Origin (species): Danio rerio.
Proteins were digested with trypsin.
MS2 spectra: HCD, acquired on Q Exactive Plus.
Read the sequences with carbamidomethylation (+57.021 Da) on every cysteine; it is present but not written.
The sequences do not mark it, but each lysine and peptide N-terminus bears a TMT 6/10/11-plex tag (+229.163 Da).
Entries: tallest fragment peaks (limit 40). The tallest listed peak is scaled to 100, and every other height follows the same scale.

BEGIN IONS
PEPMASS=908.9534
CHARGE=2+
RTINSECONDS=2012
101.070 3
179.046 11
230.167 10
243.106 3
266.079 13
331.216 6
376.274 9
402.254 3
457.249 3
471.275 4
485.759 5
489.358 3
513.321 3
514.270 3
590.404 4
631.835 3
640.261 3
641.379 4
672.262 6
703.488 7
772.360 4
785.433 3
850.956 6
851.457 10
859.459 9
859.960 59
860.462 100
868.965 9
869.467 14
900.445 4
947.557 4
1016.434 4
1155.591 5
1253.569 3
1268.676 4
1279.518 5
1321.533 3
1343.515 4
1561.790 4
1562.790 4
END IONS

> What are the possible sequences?
TAS[+79.9663]EGDEDITLK
Match confidence: 0.99

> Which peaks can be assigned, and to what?
376.274 y1, 489.358 y2, 590.404 y3, 703.488 y4, 947.557 y6, 331.216 b1, 402.254 b2, 471.275 b3-H3PO4, 772.360 b6-H3PO4, 1016.434 b8-H3PO4, 859.960 parent-H3PO4 2+, 230.167 cleaved tag, 860.462 parent-H3PO4 2+ isotope

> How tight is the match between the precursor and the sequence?
The deviation from the calculated m/z of 908.9527 is +0.7 ppm.